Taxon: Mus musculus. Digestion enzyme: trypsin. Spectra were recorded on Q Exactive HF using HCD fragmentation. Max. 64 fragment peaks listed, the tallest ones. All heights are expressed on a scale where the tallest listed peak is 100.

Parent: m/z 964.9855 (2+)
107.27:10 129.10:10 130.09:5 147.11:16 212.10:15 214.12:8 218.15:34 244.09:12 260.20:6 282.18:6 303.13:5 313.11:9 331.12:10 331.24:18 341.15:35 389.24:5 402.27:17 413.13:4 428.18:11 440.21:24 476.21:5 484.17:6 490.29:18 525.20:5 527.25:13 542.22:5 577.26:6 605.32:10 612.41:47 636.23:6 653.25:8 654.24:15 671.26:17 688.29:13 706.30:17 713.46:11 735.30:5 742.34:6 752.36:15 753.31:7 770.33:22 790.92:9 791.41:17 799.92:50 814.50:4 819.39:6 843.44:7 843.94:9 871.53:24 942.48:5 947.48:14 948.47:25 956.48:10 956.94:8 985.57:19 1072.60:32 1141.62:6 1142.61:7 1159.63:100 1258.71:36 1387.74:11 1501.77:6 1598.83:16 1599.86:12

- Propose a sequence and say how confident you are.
  N[+0.9840]GASPNEVSSNGTTPLAIAK
Assignment confidence: probable

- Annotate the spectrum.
  * 1159.63 = y12
* 799.92 = y16++
* 612.41 = y6
* 1258.71 = y13
* 341.15 = PNE internal
* 218.15 = y2
* 1072.60 = y11
* 440.21 = PNEV internal
* 871.53 = y9
* 770.33 = b8
* 985.57 = y10
* 331.24 = y3
* 671.26 = b7
* 402.27 = y4
* 791.41 = y16-NH3++
* 147.11 = y1
* 1598.83 = y16
* 212.10 = PN internal
* 654.24 = b7-NH3
* 527.25 = PNEVS internal
* 244.09 = b3
* 1387.74 = y14
* 713.46 = y7
* 428.18 = b5
* 956.48 = prec-NH3++
* 129.10 = y1-H2O
* 331.12 = b4
* 843.94 = y17++ iso1
* 790.92 = y16-H2O++
* 313.11 = b4-H2O
* 653.25 = b7-H2O
* 753.31 = b8-NH3
* 1142.61 = y12-NH3
* 843.44 = y17++
* 1501.77 = y15
* 282.18 = PLA internal
* 742.34 = a8
* 1141.62 = y12-H2O
* 525.20 = b6-NH3
* 542.22 = b6
* 303.13 = a4
* 130.09 = y1-NH3
* 814.50 = y8